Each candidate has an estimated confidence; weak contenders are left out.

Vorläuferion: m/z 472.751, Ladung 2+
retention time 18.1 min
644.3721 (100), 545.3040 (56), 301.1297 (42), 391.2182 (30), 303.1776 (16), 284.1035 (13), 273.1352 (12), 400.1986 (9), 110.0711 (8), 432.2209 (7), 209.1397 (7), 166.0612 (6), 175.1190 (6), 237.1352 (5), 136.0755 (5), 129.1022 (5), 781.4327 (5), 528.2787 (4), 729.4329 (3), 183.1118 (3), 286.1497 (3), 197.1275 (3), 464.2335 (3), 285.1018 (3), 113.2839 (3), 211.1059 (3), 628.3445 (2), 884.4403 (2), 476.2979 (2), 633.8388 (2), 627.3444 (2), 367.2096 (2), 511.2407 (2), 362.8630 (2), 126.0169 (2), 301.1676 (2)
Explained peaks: {"175.1190": "y1 +R", "303.1776": "y2 +Q", "432.2209": "y3 +E", "545.3040": "y4 +L", "644.3721": "y5 +V", "781.4327": "y6 +H", "391.2182": "y6(2+)", "301.1297": "b2 +YH", "400.1986": "b3 +V", "286.1497": "y2-NH3", "528.2787": "y4-NH3", "627.3444": "y5-NH3", "273.1352": "a2", "464.2335": "prec-NH3(2+)", "209.1397": "internal-HV-CO", "237.1352": "internal-HV", "110.0711": "immonium H", "136.0755": "immonium Y"}
Top candidate: YHVLEQR
Confidence: high, 99%
Modifications: none | Chemical formula: C42H65N13O12 | Matched intensity: 84% | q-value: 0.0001 | Neutral mass: 943.487 Da | Order taken from the database: none

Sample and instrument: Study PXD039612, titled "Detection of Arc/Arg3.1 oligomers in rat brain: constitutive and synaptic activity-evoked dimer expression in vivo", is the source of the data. Species: Rattus norvegicus. Proteolytic enzyme: trypsin. Data were collected with HCD fragmentation on Orbitrap Exploris 480.